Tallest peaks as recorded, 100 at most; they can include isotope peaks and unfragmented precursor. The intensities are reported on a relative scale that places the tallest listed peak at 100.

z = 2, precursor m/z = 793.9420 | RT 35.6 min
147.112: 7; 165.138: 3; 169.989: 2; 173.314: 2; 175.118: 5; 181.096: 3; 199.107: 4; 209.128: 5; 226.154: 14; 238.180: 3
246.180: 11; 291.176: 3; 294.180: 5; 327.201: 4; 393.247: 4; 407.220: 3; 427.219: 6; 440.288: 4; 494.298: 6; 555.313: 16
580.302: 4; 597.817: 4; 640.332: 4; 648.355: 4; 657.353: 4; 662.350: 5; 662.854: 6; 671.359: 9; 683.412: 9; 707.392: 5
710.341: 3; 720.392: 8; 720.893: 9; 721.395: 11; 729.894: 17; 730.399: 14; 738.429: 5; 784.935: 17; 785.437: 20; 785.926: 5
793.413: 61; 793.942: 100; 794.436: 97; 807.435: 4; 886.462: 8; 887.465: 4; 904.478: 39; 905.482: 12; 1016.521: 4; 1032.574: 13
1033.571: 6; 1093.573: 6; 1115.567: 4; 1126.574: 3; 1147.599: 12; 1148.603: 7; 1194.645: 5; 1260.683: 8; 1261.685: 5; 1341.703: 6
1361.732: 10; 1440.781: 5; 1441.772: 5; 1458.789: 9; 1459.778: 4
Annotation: y1 at 147.112, y2 at 246.180, y3 at 393.247, y4 at 494.298, y6 at 720.392, y7 at 807.435, y8 at 904.478, y9 at 1032.574, y10 at 1147.599, y11 at 1260.683, y12 at 1361.732, y13 at 1458.789, y13(2+) at 729.894, b2 at 226.154, b3 at 327.201, b4 at 440.288, b5 at 555.313, b6 at 683.412, b10 at 1093.573, b11 at 1194.645, b11(2+) at 597.817, b12 at 1341.703, b12(2+) at 671.359, b13 at 1440.781, b13(2+) at 720.893, y8-H2O at 886.462, y13-NH3 at 1441.772, y13-NH3(2+) at 721.395, b2-NH3 at 209.128, b12-H2O(2+) at 662.350, b12-NH3(2+) at 662.854, p-H2O(2+) at 784.935, p-NH3(2+) at 785.437, p(2+) at 793.942, int(PT-H2O) at 181.096, int(PT) at 199.107, int(PTLD) at 427.219, y13(2+) 13C at 730.399, y8-H2O 13C at 887.465, y8 13C at 905.482, y9 13C at 1033.571, y10 13C at 1148.603, y11 13C at 1261.685
Peptide: KPTLDKPSPETFVK
Certainty: 0.99
Modifications: none
Formula: C73H119N17O22
Calculated mass: 1585.8716 Da
Precursor error: -1.3 ppm
Cleavages seen: 12 of 13
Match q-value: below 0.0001
Protein's organism: Homo sapiens
Observed mass: 1585.869 Da
Order taken from the database: P9-E10

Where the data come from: The specimen is from Homo sapiens. Sample conditions: material: retinal pigment epithelium, organelle-enriched fraction; clinical group: early AMD (Minnesota Grading System stage 2). Protein cleavage by trypsin. These spectra were measured on Orbitrap Fusion Lumos.